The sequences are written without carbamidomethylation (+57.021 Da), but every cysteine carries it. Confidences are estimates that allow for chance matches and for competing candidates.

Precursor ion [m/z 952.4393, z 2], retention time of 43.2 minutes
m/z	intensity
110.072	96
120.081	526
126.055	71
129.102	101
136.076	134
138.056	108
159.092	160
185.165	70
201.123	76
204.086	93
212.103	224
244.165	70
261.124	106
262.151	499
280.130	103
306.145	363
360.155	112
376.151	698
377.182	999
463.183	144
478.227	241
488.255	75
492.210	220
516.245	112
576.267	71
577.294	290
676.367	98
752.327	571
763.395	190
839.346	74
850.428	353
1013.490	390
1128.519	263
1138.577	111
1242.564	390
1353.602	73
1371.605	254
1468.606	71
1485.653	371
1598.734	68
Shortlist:
1. TGFLNENDYSSVVTDSR | 99%
Theoretical neutral mass: 1902.8595 Da
Mass error: +2.4 ppm
Intensity explained: 64%
Bond coverage: 13 of 16
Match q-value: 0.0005
Protein match: Sulfate adenylyltransferase (MET3, P08536)
Position in protein: 57-73
Neutral mass: 1902.864 Da
Peptide ends: one end was not made by the enzyme
Stretches of unproven order: T1-F3, S16-R17
Fragment annotation:
mz,ion
377.182,y3
120.081,F immonium
262.151,y2
1242.564,y11
1013.490,y9
1485.653,y13
306.145,b3
850.428,y8
577.294,y5
1128.519,y10
1371.605,y12
478.227,y4
763.395,y7
136.076,Y immonium
360.155,y3-NH3
516.245,b5-NH3
676.367,y6
201.123,VT internal
1353.602,y12-H2O
1598.734,y14

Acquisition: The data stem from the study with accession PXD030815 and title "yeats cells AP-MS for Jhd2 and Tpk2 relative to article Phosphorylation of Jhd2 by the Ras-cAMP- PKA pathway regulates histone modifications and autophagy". The origin of the sample is Saccharomyces cerevisiae. The sample: material: affinity-purified protein complexes from cell lysate; medium: YPD rich medium; time: grown to OD600 1.0; extract: anti-FLAG or IgG bead affinity purification, on-bead trypsin digest. Digestion of the proteins employed trypsin. MS/MS on Q Exactive HF, fragmentation by HCD.